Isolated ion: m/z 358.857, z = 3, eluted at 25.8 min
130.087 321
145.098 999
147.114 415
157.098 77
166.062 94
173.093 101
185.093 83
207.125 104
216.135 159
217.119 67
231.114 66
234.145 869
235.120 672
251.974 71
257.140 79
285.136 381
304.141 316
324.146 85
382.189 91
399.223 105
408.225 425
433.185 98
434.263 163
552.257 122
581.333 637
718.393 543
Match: TASPHFTVSK
Chance of being right: 0.99
Calculated monoisotopic mass: 1073.5506 Da
Bonds covered: 7 of 9
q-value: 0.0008
Organism: Mus musculus
Fragment assignments:
130.087 321 y1-NH3
145.098 999 a2
147.114 415 y1
157.098 77 internal SP-CO
166.062 94 unknown
173.093 101 b2
185.093 83 internal SP
207.125 104 internal PH-CO
216.135 159 y2-H2O
217.119 67 y2-NH3
231.114 66 unknown
234.145 869 y2
235.120 672 internal PH
251.974 71 unknown
257.140 79 internal HF-CO
285.136 381 internal HF
304.141 316 unknown
324.146 85 unknown
382.189 91 internal PHF
399.223 105 y7-H2O++
408.225 425 y7++
433.185 98 unknown
434.263 163 y4
552.257 122 unknown
581.333 637 y5
718.393 543 y6

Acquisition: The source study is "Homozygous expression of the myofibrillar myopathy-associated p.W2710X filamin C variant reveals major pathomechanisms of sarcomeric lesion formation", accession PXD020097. organism=Mus musculus. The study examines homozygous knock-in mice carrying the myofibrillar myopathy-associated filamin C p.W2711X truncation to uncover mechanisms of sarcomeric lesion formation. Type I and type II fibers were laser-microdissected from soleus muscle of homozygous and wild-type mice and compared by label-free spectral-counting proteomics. Sample details: material: soleus muscle fiber sarcoplasm, laser-microdissected; extract: tryptic digest. Enzyme: trypsin. The peptides were measured on Q Exactive.